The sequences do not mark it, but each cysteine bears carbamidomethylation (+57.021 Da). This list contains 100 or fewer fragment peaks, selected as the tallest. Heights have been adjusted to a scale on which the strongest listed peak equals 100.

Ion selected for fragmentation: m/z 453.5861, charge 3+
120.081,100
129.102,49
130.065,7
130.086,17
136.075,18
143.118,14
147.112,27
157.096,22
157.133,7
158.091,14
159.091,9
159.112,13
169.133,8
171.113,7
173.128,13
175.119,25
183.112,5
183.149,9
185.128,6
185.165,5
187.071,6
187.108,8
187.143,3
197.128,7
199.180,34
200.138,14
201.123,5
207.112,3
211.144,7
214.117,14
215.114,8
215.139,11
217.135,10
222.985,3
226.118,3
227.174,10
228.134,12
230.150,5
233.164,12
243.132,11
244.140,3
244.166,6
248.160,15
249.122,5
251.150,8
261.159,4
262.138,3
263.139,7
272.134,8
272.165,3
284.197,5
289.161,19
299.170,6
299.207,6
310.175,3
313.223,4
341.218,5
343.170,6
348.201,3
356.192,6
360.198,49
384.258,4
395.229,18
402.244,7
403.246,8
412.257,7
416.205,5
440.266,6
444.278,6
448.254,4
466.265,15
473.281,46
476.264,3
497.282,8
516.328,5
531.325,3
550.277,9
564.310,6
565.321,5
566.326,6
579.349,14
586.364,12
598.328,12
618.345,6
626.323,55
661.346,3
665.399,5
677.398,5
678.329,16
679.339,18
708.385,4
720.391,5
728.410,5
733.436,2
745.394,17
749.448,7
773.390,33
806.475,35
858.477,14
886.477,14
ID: RSPVGEFLLAGGR
P(correct): 99%
PTMs: none; Chemical formula: C60H99N19O17; Precursor error: -7.5 ppm; Explained intensity: 39%; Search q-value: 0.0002; Protein: Tuberin (Tsc2, Q61037); Protein positions: 1044-1056; Order not fixed by the main ion series: R1-S2, P3-V4
Assigned peaks:
- 175.119: y(1)
- 289.161: y(3)
- 360.198: y(4)
- 473.281: y(5)
- 586.364: y(6)
- 733.436: y(7)
- 244.140: b(2)
- 440.266: b(4)
- 497.282: b(5)
- 626.323: b(6)
- 773.390: b(7)
- 886.477: b(8)
- 564.310: b(11) 2+
- 158.091: y(1)-NH3
- 215.114: y(2)-NH3
- 272.134: y(3)-NH3
- 343.170: y(4)-NH3
- 598.328: a(6)
- 745.394: a(7)
- 858.477: a(8)
- 299.170: internal LAGG
- 120.081: imm. F
Likely co-fragmented peptide: VGGLLAFTK, 2+, precursor 453.27. Ions: y(1) 147.112, b(2) 157.096, b(3) 214.117, y(2) 248.160, y(3) 395.229, y(4) 466.265, y(5) 579.349, y(7) 749.448, y(8) 806.475

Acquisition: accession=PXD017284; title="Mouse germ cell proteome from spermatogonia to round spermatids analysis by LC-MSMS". Species sampled: Mus musculus. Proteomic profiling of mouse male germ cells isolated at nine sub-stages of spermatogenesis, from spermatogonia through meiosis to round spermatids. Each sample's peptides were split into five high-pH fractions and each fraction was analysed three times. Experimental condition: material: male germ cells; fraction: fraction 5. Enzymatic digestion was performed using trypsin. Mass spectrometer: Q Exactive HF. Fragmentation method: HCD.